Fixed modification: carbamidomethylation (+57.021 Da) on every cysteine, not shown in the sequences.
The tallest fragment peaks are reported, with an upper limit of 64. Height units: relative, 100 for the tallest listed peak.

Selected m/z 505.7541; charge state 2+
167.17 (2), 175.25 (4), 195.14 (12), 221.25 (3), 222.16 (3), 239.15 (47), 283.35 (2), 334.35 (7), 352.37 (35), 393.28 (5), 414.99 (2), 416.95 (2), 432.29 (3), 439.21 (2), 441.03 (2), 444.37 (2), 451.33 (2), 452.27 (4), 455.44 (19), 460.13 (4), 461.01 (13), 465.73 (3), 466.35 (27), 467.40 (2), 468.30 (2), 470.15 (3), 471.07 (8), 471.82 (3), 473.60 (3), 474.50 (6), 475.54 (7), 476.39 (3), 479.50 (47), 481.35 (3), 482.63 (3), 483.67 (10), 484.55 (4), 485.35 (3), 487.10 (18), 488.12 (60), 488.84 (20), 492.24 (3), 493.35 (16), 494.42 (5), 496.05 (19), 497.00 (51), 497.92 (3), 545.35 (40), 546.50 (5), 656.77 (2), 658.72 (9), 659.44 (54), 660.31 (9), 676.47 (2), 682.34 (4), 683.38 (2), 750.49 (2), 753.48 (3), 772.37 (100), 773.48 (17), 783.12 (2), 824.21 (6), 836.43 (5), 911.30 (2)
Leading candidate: THLNPSGER
Match probability: 0.98
PTMs: none
Molecular formula: C41H67N15O15
Monoisotopic mass: 1009.4941 Da
Mass error: -0.5 ppm
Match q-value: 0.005
Ion assignments:
167.17 2 unassigned
175.25 4 y1
195.14 12 unassigned
221.25 3 b2-H2O
222.16 3 unassigned
239.15 47 b2
283.35 2 unassigned
334.35 7 b3-H2O
352.37 35 b3
393.28 5 unassigned
414.99 2 unassigned
416.95 2 unassigned
432.29 3 unassigned
439.21 2 unassigned
441.03 2 unassigned
444.37 2 unassigned
451.33 2 unassigned
452.27 4 unassigned
455.44 19 y8^2
460.13 4 unassigned
461.01 13 unassigned
465.73 3 unassigned
466.35 27 b4
467.40 2 b4 M+1
468.30 2 unassigned
470.15 3 unassigned
471.07 8 unassigned
471.82 3 unassigned
473.60 3 unassigned
474.50 6 unassigned
475.54 7 unassigned
476.39 3 unassigned
479.50 47 unassigned
481.35 3 unassigned
482.63 3 unassigned
483.67 10 unassigned
484.55 4 unassigned
485.35 3 unassigned
487.10 18 unassigned
488.12 60 unassigned
488.84 20 unassigned
492.24 3 unassigned
493.35 16 unassigned
494.42 5 unassigned
496.05 19 unassigned
497.00 51 precursor-H2O^2
497.92 3 unassigned
545.35 40 y5
546.50 5 unassigned
656.77 2 unassigned
658.72 9 unassigned
659.44 54 y6
660.31 9 y6 M+1
676.47 2 unassigned
682.34 4 unassigned
683.38 2 unassigned
750.49 2 unassigned
753.48 3 unassigned
772.37 100 y7
773.48 17 y7 M+1
783.12 2 unassigned
824.21 6 unassigned
836.43 5 b8
911.30 2 unassigned

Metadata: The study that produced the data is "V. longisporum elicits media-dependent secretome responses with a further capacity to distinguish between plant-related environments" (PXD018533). The specimen is from Verticillium longisporum. Sample conditions: strain: Vl43; material: culture supernatant (exoproteome); medium: simulated xylem medium; time: 4 days in test medium after 4 days pre-culture. Peptides were produced with trypsin as the protease. For these measurements the instrument was LTQ Orbitrap Velos and fragmentation was done by CID. MS2 resolution: low (0.5 m/z tolerance).